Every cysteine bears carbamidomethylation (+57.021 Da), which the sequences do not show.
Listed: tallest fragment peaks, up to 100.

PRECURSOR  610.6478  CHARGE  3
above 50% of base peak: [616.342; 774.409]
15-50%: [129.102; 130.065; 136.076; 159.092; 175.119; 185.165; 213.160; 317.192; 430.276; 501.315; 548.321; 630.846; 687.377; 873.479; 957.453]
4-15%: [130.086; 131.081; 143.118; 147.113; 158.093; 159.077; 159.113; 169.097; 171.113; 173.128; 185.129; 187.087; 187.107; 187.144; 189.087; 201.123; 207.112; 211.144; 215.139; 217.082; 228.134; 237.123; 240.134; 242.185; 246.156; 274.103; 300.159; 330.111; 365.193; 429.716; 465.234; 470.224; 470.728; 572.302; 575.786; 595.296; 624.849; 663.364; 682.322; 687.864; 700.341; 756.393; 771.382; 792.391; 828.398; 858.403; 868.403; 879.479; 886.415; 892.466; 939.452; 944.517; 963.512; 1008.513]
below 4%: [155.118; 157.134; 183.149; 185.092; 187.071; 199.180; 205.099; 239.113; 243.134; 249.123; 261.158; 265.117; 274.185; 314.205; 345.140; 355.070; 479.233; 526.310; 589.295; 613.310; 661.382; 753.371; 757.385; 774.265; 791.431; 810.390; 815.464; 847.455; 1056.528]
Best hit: VQHTFSWAVSADALAAR, 0.99
Modified residues: none
Elemental formula: C82H124N24O24
Theoretical neutral mass: 1828.9220 Da
Backbone bonds with an ion: 14 of 16
Measured neutral mass: 1828.922 Da
Stretches of unproven order: V1-Q2, T4-F5
Peak identities: y1 at 175.119, y2 at 246.156, y3 at 317.192, y4 at 430.276, y5 at 501.315, y6 at 616.342, y7 at 687.377, y8 at 774.409, y9 at 873.479, y10 at 944.517, b2 at 228.134, b3 at 365.193, b5 at 613.310, b6 at 700.341, b7 at 886.415, b8 at 957.453, b8^2 at 479.233, b9 at 1056.528, y1-NH3 at 158.093, y6-NH3^2 at 300.159, y8-H2O at 756.393, b5-H2O at 595.296, b7-H2O at 868.403, b8-H2O at 939.452, b8-H2O^2 at 470.224, int SA-CO at 131.081, int AV-CO at 143.118, int AL-CO at 157.134, int SA at 159.077, int VS-CO at 159.113, int VS-H2O at 169.097, int AV at 171.113, int AL at 185.129, int AD at 187.071, int VS at 187.107, int HT at 239.113, int TF at 249.123, int SAD at 274.103, int SADA at 345.140, immonium W at 159.092, b8-H2O^2 M+1 at 470.728

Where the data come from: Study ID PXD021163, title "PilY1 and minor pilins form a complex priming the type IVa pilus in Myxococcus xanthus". The sample was obtained from Myxococcus xanthus DK 1622. Sample details: strain: DK1622 derivative. Enzymatic digestion was performed using trypsin. Spectra were acquired on Q Exactive.